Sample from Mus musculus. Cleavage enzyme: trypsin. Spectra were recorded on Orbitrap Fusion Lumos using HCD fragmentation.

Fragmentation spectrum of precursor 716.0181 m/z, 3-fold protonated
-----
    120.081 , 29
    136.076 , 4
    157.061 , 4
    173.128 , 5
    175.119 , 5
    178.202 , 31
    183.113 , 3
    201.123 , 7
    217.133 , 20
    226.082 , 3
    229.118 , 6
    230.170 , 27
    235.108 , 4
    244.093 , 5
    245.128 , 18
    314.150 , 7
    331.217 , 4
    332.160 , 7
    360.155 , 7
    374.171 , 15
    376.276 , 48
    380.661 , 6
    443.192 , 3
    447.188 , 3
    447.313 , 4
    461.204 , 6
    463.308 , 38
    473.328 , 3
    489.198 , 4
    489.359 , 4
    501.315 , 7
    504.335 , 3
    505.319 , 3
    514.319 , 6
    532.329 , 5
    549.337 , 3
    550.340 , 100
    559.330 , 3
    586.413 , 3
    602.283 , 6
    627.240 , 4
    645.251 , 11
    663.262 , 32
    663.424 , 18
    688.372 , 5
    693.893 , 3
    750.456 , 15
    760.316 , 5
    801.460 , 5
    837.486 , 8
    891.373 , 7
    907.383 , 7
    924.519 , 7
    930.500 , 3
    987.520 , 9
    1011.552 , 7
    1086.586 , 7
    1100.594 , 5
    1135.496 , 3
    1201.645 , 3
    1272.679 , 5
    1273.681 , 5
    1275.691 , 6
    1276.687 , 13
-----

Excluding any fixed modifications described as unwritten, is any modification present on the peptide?
Yes - a TMT 6/10/11-plex tag on K18.

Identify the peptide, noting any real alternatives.
LDPFESSDPFSSSSISSK[+229.1629] 0.99

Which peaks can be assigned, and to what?
y3 (550.340); y1 (376.276); y2 (463.308); PFESSD internal (663.262); immonium F (120.081); cleaved tag (230.170); PF-CO internal (217.133); y4 (663.424); PF internal (245.128); y5 (750.456); PFE internal (374.171); y6 (837.486); y7 (924.519); y8 (1011.552); a2 (201.123); PFS internal (332.160); PFS-H2O internal (314.150); b8 (891.373); DPF internal (360.155); b2 (229.118); PFES internal (461.204); b5 (602.283); y3-H2O (532.329); FS internal (235.108); DPFE internal (489.198); SDPF internal (447.188); b10 (1135.496)